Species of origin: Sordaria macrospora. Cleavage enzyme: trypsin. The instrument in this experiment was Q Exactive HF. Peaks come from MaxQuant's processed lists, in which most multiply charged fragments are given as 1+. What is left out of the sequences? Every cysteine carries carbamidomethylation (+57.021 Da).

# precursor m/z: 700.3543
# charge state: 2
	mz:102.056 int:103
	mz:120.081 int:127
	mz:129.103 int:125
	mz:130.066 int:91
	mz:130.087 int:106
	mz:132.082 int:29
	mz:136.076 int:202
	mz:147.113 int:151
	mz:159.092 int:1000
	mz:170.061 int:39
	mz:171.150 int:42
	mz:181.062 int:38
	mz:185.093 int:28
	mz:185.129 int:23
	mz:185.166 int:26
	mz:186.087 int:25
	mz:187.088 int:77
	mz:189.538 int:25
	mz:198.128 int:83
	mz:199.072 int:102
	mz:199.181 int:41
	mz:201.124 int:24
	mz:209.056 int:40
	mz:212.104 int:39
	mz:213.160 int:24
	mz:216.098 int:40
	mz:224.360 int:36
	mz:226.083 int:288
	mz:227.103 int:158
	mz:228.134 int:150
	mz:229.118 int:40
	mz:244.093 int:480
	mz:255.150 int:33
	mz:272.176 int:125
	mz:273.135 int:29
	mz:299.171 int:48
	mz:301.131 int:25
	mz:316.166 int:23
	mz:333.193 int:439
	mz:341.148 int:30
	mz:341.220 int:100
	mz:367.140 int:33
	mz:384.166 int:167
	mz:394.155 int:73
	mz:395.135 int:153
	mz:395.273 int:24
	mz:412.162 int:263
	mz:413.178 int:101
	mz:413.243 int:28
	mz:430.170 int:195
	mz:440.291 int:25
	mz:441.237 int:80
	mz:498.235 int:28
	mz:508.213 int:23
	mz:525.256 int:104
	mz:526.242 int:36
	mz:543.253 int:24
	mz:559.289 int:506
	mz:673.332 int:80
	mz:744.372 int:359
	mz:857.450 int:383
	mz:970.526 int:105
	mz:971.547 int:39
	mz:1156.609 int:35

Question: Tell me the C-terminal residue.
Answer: K (lysine).

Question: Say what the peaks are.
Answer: 102.056 is a1, 129.103 is y1-H2O, 130.087 is y1-NH3, 147.113 is y1, 159.092 is Imm-W, 185.129 is int(LA), 186.087 is int(AN), 212.104 is int(NP), 216.098 is a2, 226.083 is b2-H2O, 227.103 is int(PE), 244.093 is b2, 273.135 is int(NW-CO), 299.171 is int(LAN), 301.131 is int(NW), 316.166 is y2-NH3, 333.193 is y2, 341.148 is int(NPE), 412.162 is b3-H2O, 430.170 is b3, 525.256 is b4-H2O, 543.253 is b4, 559.289 is y4, 673.332 is y5, 744.372 is y6, 857.450 is y7, 970.526 is y8, 1156.609 is y9

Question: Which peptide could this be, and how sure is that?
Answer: ENWLLANPEWK 99%

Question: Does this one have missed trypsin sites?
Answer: No site was missed.

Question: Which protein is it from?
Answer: Nucleolar GTP-binding protein 1 (SMACR_01700, A0A8S8ZYM8), residues 422 to 432.

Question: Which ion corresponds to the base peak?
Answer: That's Imm-W at m/z 159.092, in other words the immonium ion of tryptophan.

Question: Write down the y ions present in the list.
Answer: y1, y2, y4, y5, y6, y7, y8 and y9.